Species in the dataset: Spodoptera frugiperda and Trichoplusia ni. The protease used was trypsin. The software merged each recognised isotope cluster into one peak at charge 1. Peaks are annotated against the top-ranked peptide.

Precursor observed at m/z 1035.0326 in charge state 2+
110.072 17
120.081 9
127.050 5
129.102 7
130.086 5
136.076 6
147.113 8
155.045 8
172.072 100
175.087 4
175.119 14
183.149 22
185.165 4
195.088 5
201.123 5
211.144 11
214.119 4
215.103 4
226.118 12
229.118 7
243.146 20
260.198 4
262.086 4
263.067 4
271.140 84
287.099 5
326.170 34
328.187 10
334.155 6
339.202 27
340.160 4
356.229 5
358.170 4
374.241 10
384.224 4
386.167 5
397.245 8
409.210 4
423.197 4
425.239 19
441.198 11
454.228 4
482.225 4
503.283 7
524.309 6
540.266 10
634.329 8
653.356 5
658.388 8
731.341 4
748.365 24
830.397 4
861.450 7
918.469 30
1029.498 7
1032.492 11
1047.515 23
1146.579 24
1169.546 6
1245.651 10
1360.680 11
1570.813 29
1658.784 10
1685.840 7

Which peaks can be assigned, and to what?
y1 (147.113); y2 (260.198); y3 (374.241); y4 (503.283); y5 (634.329); y6 (748.365); y7 (861.450); y8 (918.469); y9 (1047.515); y10 (1146.579); y11 (1245.651); y12 (1360.680); y14 (1570.813); y15 (1685.840); b2 (172.072); b3 (271.140); b4 (384.224); y1-H2O (129.102); y1-NH3 (130.086); y3-H2O (356.229); y6-NH3 (731.341); y9-H2O (1029.498); b2-NH3 (155.045); b5-NH3 (482.225); a3 (243.146); int PI-CO (183.149); int ID-CO (201.123); int PI (211.144); int NV (214.119); int DV (215.103); int ID (229.118); int IDP (326.170); int VID (328.187); int VIDP (425.239); int DPID (441.198); int PIDVV (524.309)

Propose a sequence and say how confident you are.
GNVIDPIDVVEGINMENLK - 0.99

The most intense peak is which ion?
That's b2 at m/z 172.072, in other words the first 2 residues (GN), charge 1+.

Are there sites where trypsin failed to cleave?
Missed cleavages: none.

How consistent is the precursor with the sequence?
-0.2 ppm, based on a calculated m/z of 1035.0328.